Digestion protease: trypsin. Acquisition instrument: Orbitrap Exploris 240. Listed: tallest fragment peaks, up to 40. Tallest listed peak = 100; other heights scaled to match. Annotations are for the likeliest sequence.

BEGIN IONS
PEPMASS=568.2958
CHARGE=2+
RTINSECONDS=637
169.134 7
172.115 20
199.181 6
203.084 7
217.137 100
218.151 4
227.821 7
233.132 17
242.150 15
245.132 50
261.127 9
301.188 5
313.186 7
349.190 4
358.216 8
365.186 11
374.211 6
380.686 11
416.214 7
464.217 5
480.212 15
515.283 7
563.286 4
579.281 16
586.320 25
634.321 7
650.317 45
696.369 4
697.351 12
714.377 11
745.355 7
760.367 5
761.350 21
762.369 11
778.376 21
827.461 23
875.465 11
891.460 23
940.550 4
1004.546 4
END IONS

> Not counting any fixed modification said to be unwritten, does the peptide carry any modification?
Yes. To report: oxidation on M8.

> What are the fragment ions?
{"y2": 218.151, "y3": 365.186, "y4": 480.212, "y5": 579.281, "y6": 650.317, "y7": 778.376, "y8": 891.460, "y9": 1004.546, "b2": 245.132, "b3": 358.216, "y3-CH4SO": 301.188, "y4-CH4SO": 416.214, "y5-CH4SO": 515.283, "y6-CH4SO": 586.320, "y7-CH4SO": 714.377, "y7-H2O": 760.367, "y7-NH3": 761.350, "y7-H2O²⁺": 380.686, "y8-CH4SO": 827.461, "y9-CH4SO": 940.550, "a2": 217.137, "internal-LQ": 242.150, "internal-LQA": 313.186}

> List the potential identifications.
MLLQAVDM[Oxidation]AK (99%)